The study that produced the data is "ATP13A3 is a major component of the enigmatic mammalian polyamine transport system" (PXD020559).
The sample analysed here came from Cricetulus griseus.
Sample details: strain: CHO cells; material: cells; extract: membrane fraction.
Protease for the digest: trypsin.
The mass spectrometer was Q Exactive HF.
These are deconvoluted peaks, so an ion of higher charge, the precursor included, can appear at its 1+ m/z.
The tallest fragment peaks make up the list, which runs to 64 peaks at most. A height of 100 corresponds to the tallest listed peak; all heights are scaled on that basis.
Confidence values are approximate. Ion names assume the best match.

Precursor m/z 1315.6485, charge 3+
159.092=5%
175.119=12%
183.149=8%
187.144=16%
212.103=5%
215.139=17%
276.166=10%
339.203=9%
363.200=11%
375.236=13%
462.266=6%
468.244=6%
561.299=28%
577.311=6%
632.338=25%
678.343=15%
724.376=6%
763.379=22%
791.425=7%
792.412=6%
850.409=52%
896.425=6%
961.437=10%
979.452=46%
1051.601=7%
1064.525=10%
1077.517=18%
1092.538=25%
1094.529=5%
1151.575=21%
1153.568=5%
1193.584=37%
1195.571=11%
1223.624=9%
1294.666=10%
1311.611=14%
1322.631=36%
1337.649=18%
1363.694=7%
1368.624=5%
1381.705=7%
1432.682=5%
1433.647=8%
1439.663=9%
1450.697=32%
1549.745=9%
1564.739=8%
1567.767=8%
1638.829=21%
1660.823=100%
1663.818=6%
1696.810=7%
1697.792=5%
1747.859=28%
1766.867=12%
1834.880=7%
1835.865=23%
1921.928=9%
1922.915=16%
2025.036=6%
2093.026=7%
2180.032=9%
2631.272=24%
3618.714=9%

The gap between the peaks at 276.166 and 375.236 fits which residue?
The residue matching the gap of 99.070 is valine (V), residue mass 99.068.

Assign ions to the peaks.
159.09 = W immonium; 175.12 = y1; 187.14 = a2; 212.10 = internal PN; 215.14 = b2; 276.17 = y2; 339.20 = internal PIQ; 375.24 = y3; 468.24 = internal PIQE; 561.30 = y5; 632.34 = y6; 724.38 = internal PNLYHV; 763.38 = y7; 850.41 = y8; 961.44 = y9-H2O; 979.45 = y9; 1051.60 = b9; 1092.54 = y10; 1193.58 = y11; 1294.67 = b12; 1322.63 = y12; 1363.69 = b13-H2O; 1381.71 = b13; 1432.68 = y13-H2O; 1433.65 = y13-NH3; 1450.70 = y13; 1638.83 = b15; 1660.82 = y15; 1747.86 = y16; 1766.87 = b17; 1834.88 = y17; 1921.93 = y18; 2093.03 = b21-H2O

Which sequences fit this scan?
  TLLPNLYHVGDASWAGASGLSSSPIQETLESMAGEVTR, 0.99

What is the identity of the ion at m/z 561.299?
Ion y5 is the peak at m/z 561.299: the last 5 residues (GEVTR), charge 1+.

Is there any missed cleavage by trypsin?
None.

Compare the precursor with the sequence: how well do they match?
A theoretical m/z of 1315.6493 puts the error at -0.6 ppm.